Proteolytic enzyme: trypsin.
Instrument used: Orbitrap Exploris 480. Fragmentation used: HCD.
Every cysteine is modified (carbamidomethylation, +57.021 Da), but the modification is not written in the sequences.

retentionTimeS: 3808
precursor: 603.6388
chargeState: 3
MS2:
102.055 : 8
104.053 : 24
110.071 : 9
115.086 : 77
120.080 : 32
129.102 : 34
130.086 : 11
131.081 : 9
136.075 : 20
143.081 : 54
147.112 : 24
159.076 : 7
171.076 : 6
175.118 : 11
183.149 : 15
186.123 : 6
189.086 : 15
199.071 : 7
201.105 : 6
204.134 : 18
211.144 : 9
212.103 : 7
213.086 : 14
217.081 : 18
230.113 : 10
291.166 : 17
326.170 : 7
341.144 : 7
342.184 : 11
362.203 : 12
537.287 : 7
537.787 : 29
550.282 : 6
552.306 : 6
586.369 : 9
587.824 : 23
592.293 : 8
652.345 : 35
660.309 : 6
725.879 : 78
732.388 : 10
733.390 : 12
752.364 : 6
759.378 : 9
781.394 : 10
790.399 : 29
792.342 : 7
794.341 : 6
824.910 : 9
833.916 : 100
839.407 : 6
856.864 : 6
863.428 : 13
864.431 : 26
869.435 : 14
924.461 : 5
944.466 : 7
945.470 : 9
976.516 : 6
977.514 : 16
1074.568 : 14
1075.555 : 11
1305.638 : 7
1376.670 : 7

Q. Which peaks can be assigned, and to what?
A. 147.11 [y1 +K], 204.13 [y2 +G], 291.17 [y3 +S], 362.20 [y4 +A], 592.29 [y6 +TE], 552.31 [y10++], 587.82 [y11++ +A], 652.35 [y12++ +E], 725.88 [y13++ +F], 790.40 [y14++ +E], 833.92 [y15++ +S], 869.44 [y16++ +A], 143.08 [b2 +AA], 230.11 [b3 +S], 129.10 [y1-H2O], 130.09 [y1-NH3], 186.12 [y2-H2O], 781.39 [y14-H2O++], 824.91 [y15-H2O++], 212.10 [b3-H2O], 341.14 [b4-H2O], 115.09 [a2], 131.08 [internal AS-CO], 159.08 [internal AS], 189.09 [internal SE-CO], 199.07 [internal SE-H2O], 217.08 [internal SE], 102.06 [immonium E], 120.08 [immonium F]

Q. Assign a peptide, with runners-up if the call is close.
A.
  AASEFEALRLETEASGK (confidence 99%)
Further peaks fit a co-eluting peptide: MPIMNGLEATK/2 at m/z 602.80, with 342.18 [b3], 732.39 [y7], 863.43 [y8], 976.52 [y9]